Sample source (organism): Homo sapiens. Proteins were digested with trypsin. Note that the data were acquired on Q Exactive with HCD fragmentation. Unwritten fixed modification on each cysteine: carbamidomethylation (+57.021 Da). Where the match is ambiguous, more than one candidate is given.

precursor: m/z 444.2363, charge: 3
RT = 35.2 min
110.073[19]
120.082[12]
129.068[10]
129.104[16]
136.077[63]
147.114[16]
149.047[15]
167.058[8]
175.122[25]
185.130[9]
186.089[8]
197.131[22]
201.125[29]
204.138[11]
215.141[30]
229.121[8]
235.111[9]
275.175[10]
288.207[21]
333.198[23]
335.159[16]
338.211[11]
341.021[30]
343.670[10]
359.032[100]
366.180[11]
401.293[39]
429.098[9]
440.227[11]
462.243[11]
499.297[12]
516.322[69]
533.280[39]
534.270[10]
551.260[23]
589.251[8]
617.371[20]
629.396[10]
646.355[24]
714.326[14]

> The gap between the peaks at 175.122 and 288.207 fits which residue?
Observed difference: 113.085. Matching residue: leucine or isoleucine (L/I). Residue mass: 113.084.

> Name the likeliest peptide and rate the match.
DIHGQYTDLLR
Certainty: 99%

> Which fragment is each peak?
immonium H (110.073), immonium Y (136.077), y1 (175.122), int(GQ) (186.089), a2 (201.125), b2 (229.121), y2 (288.207), b3 (366.180), y3 (401.293), y4-NH3 (499.297), y4 (516.322), b5 (551.260), y5 (617.371), b6 (714.326)

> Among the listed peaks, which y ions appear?
y1, y2, y3, y4 and y5.

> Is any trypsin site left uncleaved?
Zero missed sites.

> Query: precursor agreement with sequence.
Theory gives m/z 444.2298; the error is then +14.5 ppm.